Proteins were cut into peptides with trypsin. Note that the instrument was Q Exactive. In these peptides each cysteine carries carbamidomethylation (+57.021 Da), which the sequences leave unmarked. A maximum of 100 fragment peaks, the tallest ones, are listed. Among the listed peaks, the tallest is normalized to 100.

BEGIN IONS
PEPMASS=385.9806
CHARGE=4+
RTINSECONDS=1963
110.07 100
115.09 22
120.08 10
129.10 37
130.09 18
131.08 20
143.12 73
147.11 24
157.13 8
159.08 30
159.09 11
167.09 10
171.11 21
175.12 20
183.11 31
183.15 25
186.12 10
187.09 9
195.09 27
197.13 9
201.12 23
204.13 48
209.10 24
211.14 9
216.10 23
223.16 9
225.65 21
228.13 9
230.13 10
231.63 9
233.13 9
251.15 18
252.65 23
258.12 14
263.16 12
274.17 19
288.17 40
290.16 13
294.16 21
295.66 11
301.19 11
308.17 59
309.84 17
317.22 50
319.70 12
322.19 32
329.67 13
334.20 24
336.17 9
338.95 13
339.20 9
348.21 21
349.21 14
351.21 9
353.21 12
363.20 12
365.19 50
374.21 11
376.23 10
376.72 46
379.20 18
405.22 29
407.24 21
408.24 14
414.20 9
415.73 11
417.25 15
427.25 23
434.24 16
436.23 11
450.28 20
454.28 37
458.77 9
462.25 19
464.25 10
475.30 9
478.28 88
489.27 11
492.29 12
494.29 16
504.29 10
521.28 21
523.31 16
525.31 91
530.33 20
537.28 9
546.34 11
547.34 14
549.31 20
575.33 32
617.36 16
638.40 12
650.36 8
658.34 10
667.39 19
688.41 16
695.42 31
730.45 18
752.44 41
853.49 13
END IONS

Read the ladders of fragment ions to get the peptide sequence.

Precursor record: m/z 385.9806 | charge 4+ | neutral mass 1539.893 Da.

Start at 19.018 (water plus a proton) and follow the y series from the C-terminus:
y1 147.11: +128.09 = K
y2 204.13: +57.02 = G
y3 317.22: +113.09 = L/I
y4 454.28: +137.06 = H
y5 525.31: +71.03 = A
y6 638.40: +113.09 = L/I
y7 695.42: +57.02 = G
y8 752.44: +57.02 = G
y9 853.49: +101.05 = T
Difference between MH+ and the last y ion: 687.41 = a gap, not read here

b ions in order from the N-terminus, measured from a proton (1.007):
b2 171.11: +170.10 = possibly A + V, or G + L/I
b3 308.17: +137.06 = H
b4 407.24: +99.07 = V
b5 478.28: +71.04 = A
b6 575.33: +97.05 = P
b7 688.41: +113.08 = L/I

Result: {170.10}HVAPLTGGLAHLGK, incomplete where a mass is shown. Any L could be I.

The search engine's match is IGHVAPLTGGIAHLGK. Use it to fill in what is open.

170.10 = IG (calculated 170.106)
Calculated mass 1539.889 Da; observed 1539.893 Da.

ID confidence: 99%
Assignments:
110.07 → H immonium
129.10 → y1-H2O
130.09 → y1-NH3
131.08 → int(TG-CO)
143.12 → a2
147.11 → y1
159.08 → int(TG)
167.09 → int(GH-CO)
171.11 → b2
183.15 → int(PL-CO)
186.12 → y2-H2O
195.09 → int(GH)
204.13 → y2
209.10 → int(AH)
211.14 → int(PL)
216.10 → int(TGG)
223.16 → int(HL-CO)
228.13 → int(GGI)
251.15 → int(HL)
263.16 → y5 2+
288.17 → b6 2+
290.16 → b3-H2O
294.16 → int(GHV)
308.17 → b3
317.22 → y3
319.70 → y6 2+
322.19 → int(IAH)
348.21 → y7 2+
365.19 → int(GHVA)
376.72 → y8 2+
405.22 → int(HVAP)
407.24 → b4
427.25 → y9 2+
450.28 → a5
454.28 → y4
478.28 → b5
523.31 → y11-H2O 2+
525.31 → y5
547.34 → a6
575.33 → b6
638.40 → y6
688.41 → b7
695.42 → y7
752.44 → y8
853.49 → y9